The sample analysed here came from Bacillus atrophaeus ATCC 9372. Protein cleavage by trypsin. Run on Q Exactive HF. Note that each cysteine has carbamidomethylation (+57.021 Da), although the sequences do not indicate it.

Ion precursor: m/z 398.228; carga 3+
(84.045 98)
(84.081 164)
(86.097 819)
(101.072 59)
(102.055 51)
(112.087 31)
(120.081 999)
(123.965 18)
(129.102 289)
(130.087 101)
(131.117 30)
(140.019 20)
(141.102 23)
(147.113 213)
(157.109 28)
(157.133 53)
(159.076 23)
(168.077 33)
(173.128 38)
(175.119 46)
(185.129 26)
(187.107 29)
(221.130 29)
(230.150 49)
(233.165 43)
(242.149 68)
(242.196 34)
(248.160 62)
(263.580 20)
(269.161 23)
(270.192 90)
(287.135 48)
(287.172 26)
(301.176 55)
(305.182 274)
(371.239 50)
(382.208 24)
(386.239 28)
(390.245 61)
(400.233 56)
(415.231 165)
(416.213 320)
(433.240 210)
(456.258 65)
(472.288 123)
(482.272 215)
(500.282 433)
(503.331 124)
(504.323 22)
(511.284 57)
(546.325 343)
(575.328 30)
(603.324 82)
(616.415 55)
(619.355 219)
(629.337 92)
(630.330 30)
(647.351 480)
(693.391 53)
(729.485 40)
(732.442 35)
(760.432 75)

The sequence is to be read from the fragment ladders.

In neutral form, the 3+ precursor at m/z 398.228 has a mass of 1191.662 Da.

The y ions, taken from the C-terminus, build up from water plus a proton (19.018):
y1 147.113: +128.095 = K
y2 248.160: +101.047 = T
y3 305.182: +57.022 = G
y4 433.240: +128.058 = Q
y5 546.325: +113.085 = L/I
y6 693.391: +147.066 = F
Last y ion to whole peptide (MH+): 499.28 = a stretch that the mass alone does not identify

b series, N-terminal end first, starting from the mass of a proton (1.007):
b2 270.192: +269.185 = a gap that could be L/I + R
b4 500.282: +230.090 = a gap that could be E + T, or M + V
b5 647.351: +147.069 = F
b6 760.432: +113.081 = L/I

Result: [gap 269.185][gap 230.090]FLQGTK, incomplete where a mass is shown. L is written for L/I.

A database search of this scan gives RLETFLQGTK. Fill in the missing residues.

- RL: calculated 269.185, observed 269.185
- ET: calculated 230.090, observed 230.090
The peptide's calculated mass is 1191.661 Da.

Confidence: 0.99
Matched peaks:
| m/z | ion |
|---|---|
| 147.11 | y1 |
| 248.16 | y2 |
| 305.18 | y3 |
| 433.24 | y4 |
| 546.33 | y5 |
| 693.39 | y6 |
| 270.19 | b2 |
| 500.28 | b4 |
| 647.35 | b5 |
| 760.43 | b6 |
| 129.10 | y1-H2O |
| 130.09 | y1-NH3 |
| 230.15 | y2-H2O |
| 287.17 | y3-H2O |
| 415.23 | y4-H2O |
| 416.21 | y4-NH3 |
| 382.21 | b3-NH3 |
| 482.27 | b4-H2O |
| 629.34 | b5-H2O |
| 630.33 | b5-NH3 |
| 242.20 | a2 |
| 371.24 | a3 |
| 472.29 | a4 |
| 619.36 | a5 |
| 732.44 | a6 |
| 159.08 | GT internal |
| 242.15 | LQ internal |
| 287.14 | QGT internal |
| 84.05 | Imm-E-H2O |
| 84.08 | Imm-K-NH3 |
| 86.10 | Imm-L/I |
| 101.07 | Imm-Q |
| 102.06 | Imm-E |
| 112.09 | Imm-R-NH3 |
| 120.08 | Imm-F |